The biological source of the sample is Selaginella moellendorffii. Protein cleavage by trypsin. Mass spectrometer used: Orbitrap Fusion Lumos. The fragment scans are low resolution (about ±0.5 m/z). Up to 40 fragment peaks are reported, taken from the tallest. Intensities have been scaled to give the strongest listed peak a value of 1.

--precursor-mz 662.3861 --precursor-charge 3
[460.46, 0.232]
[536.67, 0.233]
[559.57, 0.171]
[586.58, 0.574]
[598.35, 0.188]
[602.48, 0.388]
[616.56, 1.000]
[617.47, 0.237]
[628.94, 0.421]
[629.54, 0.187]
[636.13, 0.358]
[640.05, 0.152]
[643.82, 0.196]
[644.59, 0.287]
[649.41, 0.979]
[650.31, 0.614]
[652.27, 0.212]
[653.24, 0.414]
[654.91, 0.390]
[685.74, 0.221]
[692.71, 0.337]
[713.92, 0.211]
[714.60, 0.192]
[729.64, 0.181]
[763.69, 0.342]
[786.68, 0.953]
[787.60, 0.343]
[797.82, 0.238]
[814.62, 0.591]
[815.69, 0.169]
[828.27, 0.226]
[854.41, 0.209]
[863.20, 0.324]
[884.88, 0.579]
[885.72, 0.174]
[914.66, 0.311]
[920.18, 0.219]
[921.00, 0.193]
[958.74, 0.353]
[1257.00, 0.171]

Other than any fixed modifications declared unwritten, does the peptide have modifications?
None to report.

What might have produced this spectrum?
LFGANVLVSGLQGLGVEIAK
Est. probability: 0.99

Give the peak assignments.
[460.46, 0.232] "y4"
[536.67, 0.233] "b11^2"
[559.57, 0.171] "y5"
[586.58, 0.574] "y12^2"
[598.35, 0.188] "none"
[602.48, 0.388] "b6"
[616.56, 1.000] "y6"
[617.47, 0.237] "y6 13C"
[628.94, 0.421] "b13^2"
[629.54, 0.187] "none"
[636.13, 0.358] "y13^2"
[640.05, 0.152] "none"
[643.82, 0.196] "none"
[644.59, 0.287] "none"
[649.41, 0.979] "none"
[650.31, 0.614] "none"
[652.27, 0.212] "none"
[653.24, 0.414] "none"
[654.91, 0.390] "none"
[685.74, 0.221] "b14^2"
[692.71, 0.337] "y14^2"
[713.92, 0.211] "b15^2"
[714.60, 0.192] "none"
[729.64, 0.181] "y7"
[763.69, 0.342] "b16^2"
[786.68, 0.953] "y8"
[787.60, 0.343] "y8 13C"
[797.82, 0.238] "none"
[814.62, 0.591] "b8"
[815.69, 0.169] "b8 13C"
[828.27, 0.226] "b17^2"
[854.41, 0.209] "none"
[863.20, 0.324] "y18^2"
[884.88, 0.579] "b18^2"
[885.72, 0.174] "none"
[914.66, 0.311] "y9"
[920.18, 0.219] "b19^2"
[921.00, 0.193] "none"
[958.74, 0.353] "b10"
[1257.00, 0.171] "b13"

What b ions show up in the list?
b6, b8, b10, b11, b13, b14, b15, b16, b17, b18 and b19.

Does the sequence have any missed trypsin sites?
No.

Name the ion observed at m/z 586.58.
Peak at m/z 586.58, assigned y12^2: the last 12 residues (SGLQGLGVEIAK), charge 2+.